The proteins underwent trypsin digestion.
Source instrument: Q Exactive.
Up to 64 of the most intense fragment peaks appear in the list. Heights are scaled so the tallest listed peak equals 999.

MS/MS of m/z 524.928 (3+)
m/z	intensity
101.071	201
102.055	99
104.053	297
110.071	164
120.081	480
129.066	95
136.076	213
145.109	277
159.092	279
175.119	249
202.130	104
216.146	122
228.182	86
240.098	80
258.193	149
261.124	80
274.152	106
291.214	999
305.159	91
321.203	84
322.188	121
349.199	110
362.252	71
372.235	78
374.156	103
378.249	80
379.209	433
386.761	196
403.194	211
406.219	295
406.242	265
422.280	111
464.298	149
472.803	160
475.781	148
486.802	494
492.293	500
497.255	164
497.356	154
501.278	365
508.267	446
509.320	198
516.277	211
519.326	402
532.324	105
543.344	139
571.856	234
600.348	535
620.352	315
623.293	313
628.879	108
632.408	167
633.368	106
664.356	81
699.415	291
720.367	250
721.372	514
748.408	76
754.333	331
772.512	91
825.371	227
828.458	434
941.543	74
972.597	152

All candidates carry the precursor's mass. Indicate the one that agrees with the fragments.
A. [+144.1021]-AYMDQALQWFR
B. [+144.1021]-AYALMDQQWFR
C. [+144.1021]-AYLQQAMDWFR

(C)

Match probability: 99%
Peak identities:
  101.07 imm(Q)
  104.05 imm(M)
  120.08 imm(F)
  136.08 imm(Y)
  145.11 whole tag
  159.09 imm(W)
  175.12 y1
  216.15 b1
  305.16 y2-NH3
  322.19 y2
  379.21 b2
  464.30 a3
  492.29 b3
  508.27 y3
  620.35 b4
  623.29 y4
  748.41 b5
  754.33 y5
  825.37 y6